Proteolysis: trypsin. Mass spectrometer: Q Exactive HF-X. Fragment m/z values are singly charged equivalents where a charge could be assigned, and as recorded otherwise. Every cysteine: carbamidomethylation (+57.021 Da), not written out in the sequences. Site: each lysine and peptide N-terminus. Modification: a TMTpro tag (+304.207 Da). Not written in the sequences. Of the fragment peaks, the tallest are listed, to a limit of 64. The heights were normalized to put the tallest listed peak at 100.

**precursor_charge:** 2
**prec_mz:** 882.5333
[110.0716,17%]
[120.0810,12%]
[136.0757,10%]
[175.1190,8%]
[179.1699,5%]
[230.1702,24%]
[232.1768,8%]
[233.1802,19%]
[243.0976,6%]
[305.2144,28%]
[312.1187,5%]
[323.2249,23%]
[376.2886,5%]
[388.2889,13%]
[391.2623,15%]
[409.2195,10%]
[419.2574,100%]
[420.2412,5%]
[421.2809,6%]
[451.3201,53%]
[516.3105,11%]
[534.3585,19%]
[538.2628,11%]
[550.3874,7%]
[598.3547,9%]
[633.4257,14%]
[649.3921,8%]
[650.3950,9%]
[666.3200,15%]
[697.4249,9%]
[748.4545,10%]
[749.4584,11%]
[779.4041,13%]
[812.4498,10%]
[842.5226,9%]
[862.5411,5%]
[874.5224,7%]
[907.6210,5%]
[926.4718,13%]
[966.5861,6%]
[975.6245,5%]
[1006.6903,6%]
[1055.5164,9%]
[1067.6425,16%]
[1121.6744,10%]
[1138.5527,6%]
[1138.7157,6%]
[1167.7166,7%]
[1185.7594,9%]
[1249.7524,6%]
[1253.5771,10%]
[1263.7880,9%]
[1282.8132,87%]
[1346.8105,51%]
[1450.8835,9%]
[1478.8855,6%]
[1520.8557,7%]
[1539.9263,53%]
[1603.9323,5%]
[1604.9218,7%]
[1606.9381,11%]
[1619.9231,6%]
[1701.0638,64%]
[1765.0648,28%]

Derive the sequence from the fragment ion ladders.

The neutral mass of the precursor (m/z 882.5333, 2+) is 1763.052 Da.

The y-ion series, read from the C-terminus, with a start of 19.018 (water plus a proton):
y1 451.3201: +432.3023 = K(+304.21)
y2 598.3547: +147.0346 = M(+15.99)
y3 697.4249: +99.0702 = V
y4 812.4498: +115.0249 = D
Going from the last y ion to the whole peptide (MH+): 951.61 = an open gap

Take a proton (1.007) as the start and read the b series from the N-terminus:
b1 419.2574: +418.2501 = N with the terminal +304.21
b2 516.3105: +97.0531 = P
b(n) 1067.6425: +551.3320 = an open gap
Gap from the last b ion to MH+ - H2O: 678.41 = an open gap

Between the cleavages of b 516.3105 and y 812.4498, by the precursor mass: 436.31 = an open gap

These steps get as far as NP{436.31}DVM[Oxidation]K, leaving the gaps open.

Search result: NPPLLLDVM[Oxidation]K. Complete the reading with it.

The gap of 436.31 is PLLL, calculated 436.305.
The whole peptide comes to 1763.051 Da, against 1763.052 measured.

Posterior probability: 99%
Peak assignments:
| m/z | ion |
|---|---|
| 305.2144 | whole tag |
| 391.2623 | a1 |
| 419.2574 | b1 |
| 421.2809 | internal PPLL |
| 451.3201 | y1 |
| 516.3105 | b2 |
| 534.3585 | y2-CH4SO |
| 598.3547 | y2 |
| 633.4257 | y3-CH4SO |
| 649.3921 | internal PPLLLD |
| 697.4249 | y3 |
| 748.4545 | y4-CH4SO |
| 812.4498 | y4 |
| 1067.6425 | b7 |
| 1249.7524 | b9-CH4SO |